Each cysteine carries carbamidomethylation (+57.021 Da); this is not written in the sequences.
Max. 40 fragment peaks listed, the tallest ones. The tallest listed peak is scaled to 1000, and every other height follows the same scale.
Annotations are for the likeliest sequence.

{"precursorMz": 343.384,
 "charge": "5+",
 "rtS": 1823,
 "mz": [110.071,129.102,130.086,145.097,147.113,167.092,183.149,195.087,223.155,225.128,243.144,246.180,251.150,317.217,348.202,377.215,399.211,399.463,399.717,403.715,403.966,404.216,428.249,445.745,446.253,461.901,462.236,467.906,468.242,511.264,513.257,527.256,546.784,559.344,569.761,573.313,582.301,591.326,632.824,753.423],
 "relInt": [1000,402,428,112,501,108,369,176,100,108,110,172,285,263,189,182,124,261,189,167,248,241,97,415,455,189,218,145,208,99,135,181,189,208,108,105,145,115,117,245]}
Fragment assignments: y1 +K at 147.113 | y2 +V at 246.180 | y3 +A at 317.217 | y5 +LE at 559.344 | y7 +GH at 753.423 | y7^2 at 377.215 | y8^2 +H at 445.745 | y9^2 +M at 511.264 | y10^2 +A at 546.784 | y11^2 +A at 582.301 | y12^2 +T at 632.824 | y13^3 +H at 467.906 | b4^2 at 225.128 | y1-H2O at 129.102 | y1-NH3 at 130.086 | y4-H2O at 428.249 | int(HG-CO) at 167.092 | int(HG) at 195.087 | int(LH-CO) at 223.155 | int(LH) at 251.150 | int(PLH) at 348.202 | int(PLHTAA) at 591.326 | Imm-H at 110.071 | y13^3+i at 468.242
Suggested sequence: TPLHTAAMHGHLEAVK [0.99]
PTMs: none | Chemical formula: C75H121N23O21S | Calculated mass: 1711.8828 Da | Share of listed intensity explained: 65% | Cleavages seen: 11 of 15 | Protein's organism: Homo sapiens | Measured neutral mass: 1711.884 Da | Residues whose order the peaks leave open: T1-L3, G10-H11, L12-E13

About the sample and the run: The sample under study is from Homo sapiens. Proteolysis: trypsin. The technique used to fragment the peptides was HCD.